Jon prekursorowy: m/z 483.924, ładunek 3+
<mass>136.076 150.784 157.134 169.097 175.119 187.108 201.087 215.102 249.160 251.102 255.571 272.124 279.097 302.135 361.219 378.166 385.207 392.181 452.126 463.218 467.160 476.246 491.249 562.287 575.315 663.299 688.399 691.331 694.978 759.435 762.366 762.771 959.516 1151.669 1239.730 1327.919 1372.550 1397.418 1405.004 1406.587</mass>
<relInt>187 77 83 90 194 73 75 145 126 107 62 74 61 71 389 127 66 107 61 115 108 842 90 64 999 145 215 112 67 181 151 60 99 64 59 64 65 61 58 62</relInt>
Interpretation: VDYLAEAIVDSVR
Conf.: secure
Alternatives: none in contention
Modifications: none; Chemical formula: C64H104N16O22; Intensity explained: 78%; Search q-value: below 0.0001; Protein: Aspartate aminotransferase (CHLRE_02g097900v5, A8I263); Position in protein: 414-426; Taxon: Chlamydomonas reinhardtii; Order taken from the database: V1-D2, S11-V12
Fragment matches: 136.08 is imm Y | 175.12 is y1 | 187.11 is a2 | 201.09 is int(AE) | 215.10 is b2 | 251.10 is int(DY-CO) | 272.12 is int(AEA) | 279.10 is int(DY) | 302.14 is int(VDS) | 361.22 is y3 | 378.17 is b3 | 385.21 is int(LAEA) | 392.18 is int(DYL) | 463.22 is int(DYLA) | 476.25 is y4 | 491.25 is b4 | 562.29 is b5 | 575.32 is y5 | 688.40 is y6 | 691.33 is b6 | 759.44 is y7 | 762.37 is b7 | 959.52 is y9

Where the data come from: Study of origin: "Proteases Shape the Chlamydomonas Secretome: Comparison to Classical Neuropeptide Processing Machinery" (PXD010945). The sample material stems from Chlamydomonas reinhardtii. The sample: material: soluble secretome of mating gametes; extract: SDS-PAGE gel slice, tryptic digest. For digestion, trypsin was used. The data come from Orbitrap Fusion.